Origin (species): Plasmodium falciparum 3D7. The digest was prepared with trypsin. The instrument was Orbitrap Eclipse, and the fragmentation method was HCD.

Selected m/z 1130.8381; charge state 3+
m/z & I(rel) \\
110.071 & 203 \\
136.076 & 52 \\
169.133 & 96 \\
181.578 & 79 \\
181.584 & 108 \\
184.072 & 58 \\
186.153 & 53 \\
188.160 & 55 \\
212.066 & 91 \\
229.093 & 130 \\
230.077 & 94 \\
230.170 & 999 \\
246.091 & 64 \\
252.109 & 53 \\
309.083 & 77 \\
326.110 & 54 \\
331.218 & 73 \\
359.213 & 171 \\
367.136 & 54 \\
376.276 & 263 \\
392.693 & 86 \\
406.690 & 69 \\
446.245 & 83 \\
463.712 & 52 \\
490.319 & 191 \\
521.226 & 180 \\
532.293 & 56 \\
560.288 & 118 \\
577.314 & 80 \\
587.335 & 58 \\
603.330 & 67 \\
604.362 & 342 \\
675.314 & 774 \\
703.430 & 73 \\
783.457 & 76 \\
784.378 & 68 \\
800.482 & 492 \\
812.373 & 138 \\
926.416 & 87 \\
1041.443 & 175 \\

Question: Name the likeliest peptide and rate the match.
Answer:
1) [TMT6plex]-ESNDHNDYNDNNDNNNNMNIPVNNK[TMT6plex] (0.99)

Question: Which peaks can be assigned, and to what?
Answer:
tag ion	230.17
b4	675.31
y5	800.48
y3	604.36
y1	376.28
H immonium	110.07
y2	490.32
b7++	521.23
b7	1041.44
b1	359.21
b5	812.37
internal NN	229.09
b3	560.29
internal ND	230.08
b6	926.42
b2	446.25
y5-NH3	783.46
a1	331.22
y4	703.43
b5++	406.69
a5	784.38
internal NM	246.09
y3-NH3	587.34
a3	532.29
internal NDH	367.14
internal HN	252.11
Y immonium	136.08
b6++	463.71

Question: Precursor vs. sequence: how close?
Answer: Referenced to the computed m/z of 1130.8396, the error is -1.3 ppm.

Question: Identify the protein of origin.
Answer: Uncharacterized protein (PF3D7_1132400, Q8II41), residues 495 to 519.